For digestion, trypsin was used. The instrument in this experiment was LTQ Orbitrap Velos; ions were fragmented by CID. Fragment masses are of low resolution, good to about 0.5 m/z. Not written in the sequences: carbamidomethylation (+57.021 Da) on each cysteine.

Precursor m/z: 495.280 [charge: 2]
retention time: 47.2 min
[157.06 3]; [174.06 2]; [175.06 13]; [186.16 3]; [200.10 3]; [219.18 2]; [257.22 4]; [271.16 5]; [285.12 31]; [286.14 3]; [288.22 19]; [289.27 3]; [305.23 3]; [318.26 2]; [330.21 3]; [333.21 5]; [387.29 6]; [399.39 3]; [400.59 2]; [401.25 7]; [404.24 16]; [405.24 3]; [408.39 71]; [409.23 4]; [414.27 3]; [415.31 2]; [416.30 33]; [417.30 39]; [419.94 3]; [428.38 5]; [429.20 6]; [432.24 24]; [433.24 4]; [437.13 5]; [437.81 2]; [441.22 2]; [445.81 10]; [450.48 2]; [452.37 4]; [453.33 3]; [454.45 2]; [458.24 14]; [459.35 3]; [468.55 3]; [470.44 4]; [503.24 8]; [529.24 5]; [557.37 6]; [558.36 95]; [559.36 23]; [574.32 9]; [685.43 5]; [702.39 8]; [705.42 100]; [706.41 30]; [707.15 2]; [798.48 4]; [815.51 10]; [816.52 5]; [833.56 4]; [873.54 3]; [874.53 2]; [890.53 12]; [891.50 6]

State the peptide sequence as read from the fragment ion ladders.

The neutral mass of the precursor (m/z 495.280, 2+) is 988.545 Da.

Take water plus a proton (19.018) as the start and read the y series from the C-terminus:
y1 175.06: +156.04 = R
y2 288.22: +113.16 = L/I
y3 416.30: +128.08 = K/Q
y5 558.36: +142.06 = a mass that would fit A + A
y6 705.42: +147.06 = F
y7 833.56: +128.14 = K/Q
y8 890.53: +56.97 = G
Between the last y ion and the whole peptide (MH+): 99.02 = V

b series from the N-terminal end, starting value H+ (1.007):
b ion 285.12: +284.11 = a gap, perhaps F + H, or H + M(+15.99), or K/Q + R
b ion 432.24: +147.12 = F
b ion 503.24: +71.00 = A
b ion 574.32: +71.08 = A
b ion 702.39: +128.07 = K/Q
b ion 815.51: +113.12 = L/I
Subtract the last b ion from the whole peptide (MH+, less water): 156.03 = R

Answer: the peptide is VGQFAAQIR, with calculated mass 988.545 Da. Note that the steps do not separate L from I or K from Q.

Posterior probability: 0.99
Interpreted peaks: 705.42 (y(6)+) | 558.36 (y(5)+) | 417.30 (y(7)++) | 416.30 (y(3)+) | 285.12 (b(3)+) | 706.41 (y(6)+ isotope) | 432.24 (b(4)+) | 559.36 (y(5)+ isotope) | 288.22 (y(2)+) | 404.24 (a(4)+) | 175.06 (y(1)+) | 890.53 (y(8)+) | 445.81 (y(8)++) | 815.51 (b(8)+) | 574.32 (b(6)+) | 702.39 (b(7)+) | 503.24 (b(5)+) | 557.37 (b(6)-NH3+) | 891.50 (y(8)+ isotope) | 271.16 (y(2)-NH3+) | 685.43 (b(7)-NH3+) | 798.48 (b(8)-NH3+) | 433.24 (b(4)+ isotope) | 257.22 (a(3)+) | 833.56 (y(7)+) | 873.54 (y(8)-NH3+) | 414.27 (b(4)-H2O+) | 874.53 (y(8)-NH3+ isotope)